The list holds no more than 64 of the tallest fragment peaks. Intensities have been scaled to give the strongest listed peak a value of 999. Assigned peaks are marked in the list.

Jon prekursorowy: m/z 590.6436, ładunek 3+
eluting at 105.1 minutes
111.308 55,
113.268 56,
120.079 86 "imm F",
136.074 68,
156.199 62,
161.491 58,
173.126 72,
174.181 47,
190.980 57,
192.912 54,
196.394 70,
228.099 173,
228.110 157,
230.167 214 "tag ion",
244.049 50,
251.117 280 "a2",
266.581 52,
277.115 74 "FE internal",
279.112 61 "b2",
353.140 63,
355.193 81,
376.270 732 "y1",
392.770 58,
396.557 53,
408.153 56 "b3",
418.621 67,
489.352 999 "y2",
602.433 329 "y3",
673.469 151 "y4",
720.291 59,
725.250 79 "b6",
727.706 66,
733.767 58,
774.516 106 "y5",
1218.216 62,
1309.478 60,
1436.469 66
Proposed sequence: MFEGEMASLTAILK[TMT6plex] - almost certain
Modified residues: a TMT 6/10/11-plex tag on K14
Formula: C76[13C]4H133N16[15N]O23S2
Calculated monoisotopic mass: 1768.9306 Da
Explained intensity: 65%
Bonds covered: 8 of 13
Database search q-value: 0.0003
Source protein: Ketosamine-3-kinase (Fn3krp, Q8K274)
Location: 51-64
Taxon: Mus musculus
Observed mass: 1768.909 Da
Order not fixed by the main ion series: M1-F2, G4-M6, A7-L9

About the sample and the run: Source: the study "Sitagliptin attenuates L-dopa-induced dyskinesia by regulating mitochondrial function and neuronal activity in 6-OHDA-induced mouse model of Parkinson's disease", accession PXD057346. The sample was sourced from Mus musculus. Experimental condition: run type: fraction series; material: striatum; mixed conditions: vehicle + L-dopa and sitagliptin + L-dopa; fraction: fraction 09. Digestion of the proteins employed trypsin. Acquisition: HCD on Orbitrap Exploris 240.